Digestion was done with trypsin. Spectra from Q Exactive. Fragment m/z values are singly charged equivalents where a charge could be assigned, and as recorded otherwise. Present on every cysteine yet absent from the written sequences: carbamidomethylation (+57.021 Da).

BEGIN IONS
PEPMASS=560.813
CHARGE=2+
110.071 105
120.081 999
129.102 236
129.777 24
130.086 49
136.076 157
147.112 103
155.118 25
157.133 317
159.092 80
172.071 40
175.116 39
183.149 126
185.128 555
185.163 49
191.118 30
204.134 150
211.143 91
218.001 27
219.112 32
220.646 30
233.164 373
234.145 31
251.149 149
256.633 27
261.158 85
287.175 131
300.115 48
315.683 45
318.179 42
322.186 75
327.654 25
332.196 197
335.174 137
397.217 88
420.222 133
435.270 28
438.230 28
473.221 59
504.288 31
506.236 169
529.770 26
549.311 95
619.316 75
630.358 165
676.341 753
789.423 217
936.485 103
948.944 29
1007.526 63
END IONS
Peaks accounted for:
* 120.081 = imm(F)
* 676.341 = y7+
* 185.128 = b2+
* 233.164 = int(FI-CO)
* 157.133 = a2+
* 129.102 = y1-H2O+
* 789.423 = y8+
* 332.196 = b3+
* 506.236 = y5+
* 204.134 = y2+
* 335.174 = y3+
* 936.485 = y9+
* 147.112 = y1+
* 261.158 = int(FI)
* 619.316 = y6+
* 1007.526 = y10+
* 130.086 = y1-NH3+
* 318.179 = int(FIG)
* 172.071 = int(GN)
* 219.112 = int(AF)
* 191.118 = int(AF-CO)
Interpretation: IAFIGLGNMGK
Certainty: 99%
Mods: none
Elemental formula: C51H85N13O13S
Calculated mass: 1119.6111 Da
Matched intensity: 71%
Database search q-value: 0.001
Precursor neutral mass: 1119.611 Da
Order not shown by the fragments: G7-N8